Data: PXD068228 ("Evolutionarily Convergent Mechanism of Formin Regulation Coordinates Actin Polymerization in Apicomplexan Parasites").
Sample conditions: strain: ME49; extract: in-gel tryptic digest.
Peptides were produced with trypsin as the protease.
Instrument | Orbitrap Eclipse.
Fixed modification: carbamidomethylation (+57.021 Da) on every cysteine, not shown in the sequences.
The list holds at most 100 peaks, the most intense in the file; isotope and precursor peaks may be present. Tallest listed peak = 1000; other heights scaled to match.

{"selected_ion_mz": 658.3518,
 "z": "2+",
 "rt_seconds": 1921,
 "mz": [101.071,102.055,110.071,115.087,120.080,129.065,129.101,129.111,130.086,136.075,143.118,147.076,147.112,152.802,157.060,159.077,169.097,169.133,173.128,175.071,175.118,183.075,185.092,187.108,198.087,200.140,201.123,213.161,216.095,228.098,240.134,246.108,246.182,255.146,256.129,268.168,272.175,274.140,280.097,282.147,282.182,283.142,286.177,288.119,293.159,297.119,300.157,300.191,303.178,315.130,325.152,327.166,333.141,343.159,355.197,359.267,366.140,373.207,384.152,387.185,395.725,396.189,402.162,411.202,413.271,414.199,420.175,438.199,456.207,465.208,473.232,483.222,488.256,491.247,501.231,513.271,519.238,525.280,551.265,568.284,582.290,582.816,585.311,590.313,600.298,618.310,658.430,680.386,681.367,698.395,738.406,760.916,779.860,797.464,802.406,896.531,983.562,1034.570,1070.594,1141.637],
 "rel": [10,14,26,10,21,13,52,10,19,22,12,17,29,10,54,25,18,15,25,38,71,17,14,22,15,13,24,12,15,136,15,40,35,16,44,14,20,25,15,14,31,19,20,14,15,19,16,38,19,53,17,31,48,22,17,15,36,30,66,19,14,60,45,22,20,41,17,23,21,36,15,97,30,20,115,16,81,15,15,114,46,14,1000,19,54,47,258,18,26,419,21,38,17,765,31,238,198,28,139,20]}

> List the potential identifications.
{"SSASSVVIPGQQR": 0.99}

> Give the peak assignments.
101.071: Q immonium
147.076: a2
157.060: b2-H2O
159.077: internal-SA
169.097: internal-SV-H2O
175.071: b2
175.118: y1
187.108: internal-SV
213.161: internal-VI
228.098: b3-H2O
246.108: b3
256.129: internal-SSV-H2O
268.168: internal-IPG
274.140: internal-SSV
283.142: internal-PGQ
286.177: internal-SVV
303.178: y2
315.130: b4-H2O
333.141: b4
373.207: internal-SSVV
402.162: b5-H2O
411.202: internal-PGQQ
420.175: b5
488.256: y4
491.247: a6
501.231: b6-H2O
519.238: b6
568.284: y5-NH3
585.311: y5
590.313: a7
600.298: b7-H2O
618.310: b7
681.367: y6-NH3
698.395: y6
797.464: y7
896.531: y8
983.562: y9
1070.594: y10
1141.637: y11

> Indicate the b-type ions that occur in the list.
b2, b3, b4, b5, b6 and b7.

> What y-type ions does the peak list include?
y1, y2, y4, y5, y6, y7, y8, y9, y10 and y11.

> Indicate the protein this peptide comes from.
Uncharacterized protein (TGME49_232080, S8GK56), residues 7053 to 7065.